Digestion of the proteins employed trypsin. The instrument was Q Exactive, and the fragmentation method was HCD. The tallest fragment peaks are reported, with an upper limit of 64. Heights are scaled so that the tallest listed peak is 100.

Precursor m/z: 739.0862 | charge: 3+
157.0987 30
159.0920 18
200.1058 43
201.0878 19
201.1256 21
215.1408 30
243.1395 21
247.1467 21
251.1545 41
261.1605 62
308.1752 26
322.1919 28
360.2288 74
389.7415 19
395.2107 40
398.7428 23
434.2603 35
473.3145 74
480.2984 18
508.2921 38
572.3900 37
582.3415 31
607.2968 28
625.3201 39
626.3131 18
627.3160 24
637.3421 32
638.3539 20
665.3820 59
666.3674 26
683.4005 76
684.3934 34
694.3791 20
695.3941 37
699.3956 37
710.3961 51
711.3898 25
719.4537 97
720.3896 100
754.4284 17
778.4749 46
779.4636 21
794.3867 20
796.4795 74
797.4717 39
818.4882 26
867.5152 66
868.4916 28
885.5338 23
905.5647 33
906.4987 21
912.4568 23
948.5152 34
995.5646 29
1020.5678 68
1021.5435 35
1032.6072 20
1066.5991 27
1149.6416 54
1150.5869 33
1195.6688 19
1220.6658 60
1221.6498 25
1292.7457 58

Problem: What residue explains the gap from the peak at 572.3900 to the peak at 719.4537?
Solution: A difference of 147.0637 is observed; it matches phenylalanine (F), residue mass 147.0684.

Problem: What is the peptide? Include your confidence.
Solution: LHALFTLAQAEDSVFVIVNK 99%

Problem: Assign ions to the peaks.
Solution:
200.11 int AQ
201.09 int AE
215.14 int TL
247.15 int VF
251.15 b2+
261.16 y2+
322.19 b3+
360.23 y3+
389.74 b7-H2O++
398.74 b7++
434.26 b8++
473.31 y4+
572.39 y5+
582.34 b5+
665.38 b6-H2O+
683.40 b6+
710.40 y13++
719.45 y6+
778.47 b7-H2O+
796.48 b7+
867.52 b8+
905.56 y8+
995.56 b9+
1020.57 y9+
1066.60 b10+
1149.64 y10+
1195.67 b11+
1220.67 y11+

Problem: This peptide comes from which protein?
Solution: WD repeat-containing protein 75 (WDR75, Q8IWA0), residues 102 to 121.

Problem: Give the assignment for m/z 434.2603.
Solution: Identity of m/z 434.2603: b8++ - the first 8 residues (LHALFTLA), charge 2+.

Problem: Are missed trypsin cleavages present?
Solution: No missed cleavages.

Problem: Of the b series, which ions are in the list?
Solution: b2, b3, b5, b6, b7, b8, b9, b10 and b11.